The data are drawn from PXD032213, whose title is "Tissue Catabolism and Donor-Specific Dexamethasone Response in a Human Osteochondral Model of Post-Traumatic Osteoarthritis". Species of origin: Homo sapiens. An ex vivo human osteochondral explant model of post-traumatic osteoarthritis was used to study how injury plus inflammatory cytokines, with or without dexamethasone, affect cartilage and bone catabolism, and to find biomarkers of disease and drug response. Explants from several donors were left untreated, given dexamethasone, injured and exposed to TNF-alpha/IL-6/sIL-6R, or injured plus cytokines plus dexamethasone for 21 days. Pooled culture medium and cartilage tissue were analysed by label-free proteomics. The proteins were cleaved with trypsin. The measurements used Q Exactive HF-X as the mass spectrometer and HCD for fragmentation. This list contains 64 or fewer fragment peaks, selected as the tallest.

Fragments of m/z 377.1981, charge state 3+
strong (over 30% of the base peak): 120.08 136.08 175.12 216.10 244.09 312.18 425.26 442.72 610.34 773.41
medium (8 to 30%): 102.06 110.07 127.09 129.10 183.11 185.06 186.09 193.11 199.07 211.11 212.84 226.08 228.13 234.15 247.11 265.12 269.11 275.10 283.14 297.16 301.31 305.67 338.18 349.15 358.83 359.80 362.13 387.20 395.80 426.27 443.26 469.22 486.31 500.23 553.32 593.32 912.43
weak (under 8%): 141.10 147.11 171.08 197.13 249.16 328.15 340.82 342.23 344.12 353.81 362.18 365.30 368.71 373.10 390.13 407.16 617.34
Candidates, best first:
* INEYGQIHR | confident
Calculated monoisotopic mass: 1128.5676 Da; Share of listed intensity explained: 58%; Bonds covered: 7 of 8; Organism: Homo sapiens
Peak identities: [(102.06, "immonium E"), (110.07, "immonium H"), (136.08, "immonium Y"), (175.12, "y1"), (186.09, "int GQ"), (211.11, "b2-NH3"), (216.10, "int NE-CO"), (226.08, "int NE-H2O"), (228.13, "b2"), (244.09, "int NE"), (297.16, "y5-NH3(2+)"), (305.67, "y5(2+)"), (312.18, "y2"), (387.20, "y6(2+)"), (425.26, "y3"), (442.72, "y7-H2O(2+)"), (469.22, "b8-H2O(2+)"), (500.23, "y8-NH3(2+)"), (553.32, "y4"), (593.32, "y5-NH3"), (610.34, "y5"), (773.41, "y6")]